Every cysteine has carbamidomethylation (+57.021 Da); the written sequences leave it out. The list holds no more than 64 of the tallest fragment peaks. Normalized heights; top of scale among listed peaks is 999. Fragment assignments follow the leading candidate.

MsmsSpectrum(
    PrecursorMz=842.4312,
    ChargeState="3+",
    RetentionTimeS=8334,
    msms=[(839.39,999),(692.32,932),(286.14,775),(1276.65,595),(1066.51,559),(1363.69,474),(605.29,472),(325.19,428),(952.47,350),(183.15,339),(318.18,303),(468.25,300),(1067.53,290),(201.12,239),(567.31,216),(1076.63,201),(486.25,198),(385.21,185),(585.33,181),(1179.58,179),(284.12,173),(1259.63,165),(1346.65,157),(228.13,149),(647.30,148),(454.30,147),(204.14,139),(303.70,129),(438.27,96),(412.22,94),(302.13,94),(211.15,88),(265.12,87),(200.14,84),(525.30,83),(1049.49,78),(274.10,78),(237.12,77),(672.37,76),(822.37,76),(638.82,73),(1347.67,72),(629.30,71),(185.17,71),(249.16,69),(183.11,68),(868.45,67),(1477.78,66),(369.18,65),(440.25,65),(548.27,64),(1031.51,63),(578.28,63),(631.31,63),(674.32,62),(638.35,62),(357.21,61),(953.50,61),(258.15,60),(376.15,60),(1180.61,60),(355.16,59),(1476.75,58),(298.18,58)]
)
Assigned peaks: 204.14 is y2 +GK, 318.18 is y3 +N, 548.27 is y5 +TE, 605.29 is y6 +G, 692.32 is y7 +S, 839.39 is y8 +F, 952.47 is y9 +L, 1066.51 is y10 +N, 1276.65 is y12 +PI, 638.82 is y12++, 1363.69 is y13 +S, 1476.75 is y14 +I, 286.14 is b3 +GDL, 385.21 is b4 +V, 486.25 is b5 +T, 585.33 is b6 +V, 674.32 is y7-H2O, 822.37 is y8-NH3, 1049.49 is y10-NH3, 1259.63 is y12-NH3, 1346.65 is y13-NH3, 468.25 is b5-H2O, 567.31 is b6-H2O, 638.35 is b7-H2O, 868.45 is b9-H2O, 1031.51 is b10-H2O, 258.15 is a3, 357.21 is a4, 183.11 is int(VT-H2O), 183.15 is int(PI-CO), 200.14 is int(IN-CO), 201.12 is int(VT), 211.15 is int(PI), 228.13 is int(IN), 237.12 is int(TY-CO), 265.12 is int(TY), 284.12 is int(AET-H2O), 302.13 is int(AET), 325.19 is int(PIN), 438.27 is int(PINL), 672.37 is int(PINLFS)
Hits:
1) GDLVTVAETYISPINLFSGTENGK (prob. 99%)
Mods: none
Bond coverage: 15 of 23
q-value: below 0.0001
Observed mass: 2524.272 Da

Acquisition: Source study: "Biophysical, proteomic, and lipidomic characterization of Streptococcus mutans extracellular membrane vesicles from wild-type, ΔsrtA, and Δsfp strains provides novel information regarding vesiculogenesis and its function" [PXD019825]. Biological source: Streptococcus mutans serotype C. Sample conditions: material: cytoplasmic membrane; medium: Terleckyj defined medium; genotype: sfp deletion. Proteins were subjected to digestion with trypsin. The experiment used Q Exactive HF as its mass spectrometer.